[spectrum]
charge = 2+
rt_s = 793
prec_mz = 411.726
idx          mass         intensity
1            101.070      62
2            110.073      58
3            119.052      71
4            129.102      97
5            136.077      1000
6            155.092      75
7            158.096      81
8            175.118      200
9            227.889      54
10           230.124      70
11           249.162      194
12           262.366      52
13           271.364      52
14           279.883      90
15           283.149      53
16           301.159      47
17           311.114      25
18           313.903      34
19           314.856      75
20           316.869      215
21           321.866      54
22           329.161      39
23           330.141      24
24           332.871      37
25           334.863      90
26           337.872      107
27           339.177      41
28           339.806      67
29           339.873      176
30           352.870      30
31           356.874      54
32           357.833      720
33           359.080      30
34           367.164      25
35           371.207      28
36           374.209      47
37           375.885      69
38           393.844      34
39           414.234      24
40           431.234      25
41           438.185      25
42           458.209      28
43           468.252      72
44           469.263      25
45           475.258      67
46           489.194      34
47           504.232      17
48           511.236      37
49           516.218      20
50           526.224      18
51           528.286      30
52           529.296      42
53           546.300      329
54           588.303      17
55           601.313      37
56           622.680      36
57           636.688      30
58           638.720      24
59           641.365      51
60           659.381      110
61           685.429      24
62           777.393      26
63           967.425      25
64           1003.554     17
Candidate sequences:
- YLATQAR (0.99)
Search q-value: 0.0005
From protein: Predicted pyridoxal phosphate-dependent enzyme apparently involved in regulation of cell wall biogenesis (Cgl0348, Q8NTF9)
Location: 213-219
Observed mass: 821.437 Da
Order not shown by the fragments: Q5-A6
Fragment assignments: 136.077 (immonium Y) | 546.300 (y5) | 175.118 (y1) | 249.162 (a2) | 659.381 (y6) | 475.258 (y4) | 101.070 (immonium Q) | 641.365 (y6-18) | 374.209 (y3) | 528.286 (y5-18) | 431.234 (b4-18) | 414.234 (int. LATQ)

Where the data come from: Source species: Corynebacterium glutamicum ATCC 13032. Sample details: strain: ATCC 13032; genotype: wild type; material: cells; medium: glucose minimal medium; time: late exponential phase; treatment: regular iron; dose: 36 µM iron. Enzymatic digestion was performed using trypsin. MS used: TripleTOF 6600.